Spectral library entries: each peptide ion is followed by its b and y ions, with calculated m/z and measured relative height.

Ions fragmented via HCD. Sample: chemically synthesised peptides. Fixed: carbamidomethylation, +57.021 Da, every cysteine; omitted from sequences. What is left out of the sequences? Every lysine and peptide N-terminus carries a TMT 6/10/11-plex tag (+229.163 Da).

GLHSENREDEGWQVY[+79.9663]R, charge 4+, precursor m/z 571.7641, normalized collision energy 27
175.119:11 y(1)
259.112:8 y(3)²⁺
269.171:19 b(3)²⁺
312.687:9 b(4)²⁺
323.141:15 y(4)²⁺
400.276:6 b(2)
416.181:5 y(5)²⁺
418.149:33 y(2)
423.212:23 b(9)³⁺
466.227:9 b(10)³⁺
485.234:16 b(11)³⁺
517.217:73 y(3)
547.260:57 b(12)³⁺
589.946:46 b(13)³⁺
634.315:13 b(9)²⁺
645.276:31 y(4)
698.836:16 b(10)²⁺
727.347:100 b(11)²⁺
766.320:10 y(11)²⁺
820.387:62 b(12)²⁺
831.355:8 y(5)
874.357:30 y(13)²⁺
884.416:13 b(13)²⁺

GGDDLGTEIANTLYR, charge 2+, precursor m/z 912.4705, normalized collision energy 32
175.119:37 y(1)
287.192:8 b(1)
338.182:6 y(2)
344.213:4 b(2)
451.266:5 y(3)
459.240:60 b(3)
552.314:5 y(4)
574.267:100 b(4)
666.357:5 y(5)
687.351:29 b(5)
737.394:9 y(6)
744.373:10 b(6)
845.420:8 b(7)
850.478:21 y(7)
974.463:34 b(8)
979.521:6 y(8)
1080.568:5 y(9)
1087.547:17 b(9)
1137.590:20 y(10)
1158.584:13 b(10)
1250.674:55 y(11)
1272.627:7 b(11)
1365.701:30 y(12)
1373.675:5 b(12)
1480.728:2 y(13)
1486.759:5 b(13)
1537.749:4 y(14)
1649.822:7 b(14)

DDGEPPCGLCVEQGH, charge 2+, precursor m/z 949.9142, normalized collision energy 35
156.077:72 y(1)
213.098:46 y(2)
341.157:9 y(3)
345.197:21 b(1)
460.224:29 b(2)
470.199:8 y(4)
517.246:13 b(3)
569.268:4 y(5)
646.288:100 b(4)
729.298:5 y(6)
743.341:19 b(5)
899.404:2 y(8)
1000.424:7 b(7)
1057.446:17 b(8)
1156.487:3 y(10)
1170.530:11 b(9)
1253.540:11 y(11)
1330.561:7 b(10)
1429.629:2 b(11)
1558.672:3 b(12)
1686.730:2 b(13)

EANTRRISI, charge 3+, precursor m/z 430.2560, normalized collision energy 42
132.102:28 y(1)
219.134:24 y(2)
332.218:3 y(3)
359.213:100 b(1)
401.224:23 b(5)²⁺
430.250:76 b(2)
465.778:13 y(8)²⁺
479.275:9 b(6)²⁺
488.319:9 y(4)
535.817:3 b(7)²⁺
544.293:31 b(3)
579.333:5 b(8)²⁺
645.341:12 b(4)
801.442:10 b(5)